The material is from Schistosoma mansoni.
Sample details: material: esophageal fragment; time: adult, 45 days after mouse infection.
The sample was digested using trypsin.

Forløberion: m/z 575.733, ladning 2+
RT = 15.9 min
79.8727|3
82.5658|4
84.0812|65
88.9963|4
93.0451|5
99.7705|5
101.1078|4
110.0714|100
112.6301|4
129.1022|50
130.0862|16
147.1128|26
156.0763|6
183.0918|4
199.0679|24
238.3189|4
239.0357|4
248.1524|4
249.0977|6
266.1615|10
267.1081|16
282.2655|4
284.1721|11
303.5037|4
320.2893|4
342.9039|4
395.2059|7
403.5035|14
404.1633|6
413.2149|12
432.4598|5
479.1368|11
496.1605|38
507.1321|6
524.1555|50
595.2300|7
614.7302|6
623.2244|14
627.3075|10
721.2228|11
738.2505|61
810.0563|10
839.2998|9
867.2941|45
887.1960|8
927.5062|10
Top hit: C[+57.0215]EN[-17.0265]HVDEHK
Estimated probability: 0.70
Interpreted peaks: 110.0714 [imm. H]; 84.0812 [imm. K-NH3]; 738.2505 [b6+]; 524.1555 [b4+]; 129.1022 [y1-H2O+]; 867.2941 [b7+]; 496.1605 [a4+]; 147.1128 [y1+]; 130.0862 [y1-NH3+]; 267.1081 [int. EH]; 623.2244 [b5+]; 413.2149 [y3+]; 284.1721 [y2+]; 721.2228 [b6-NH3+]; 266.1615 [y2-H2O+]; 627.3075 [y5+]; 839.2998 [a7+]; 395.2059 [y3-H2O+]; 595.2300 [a5+]; 249.0977 [int. EH-H2O]; 507.1321 [b4-NH3+]; 101.1078 [imm. K]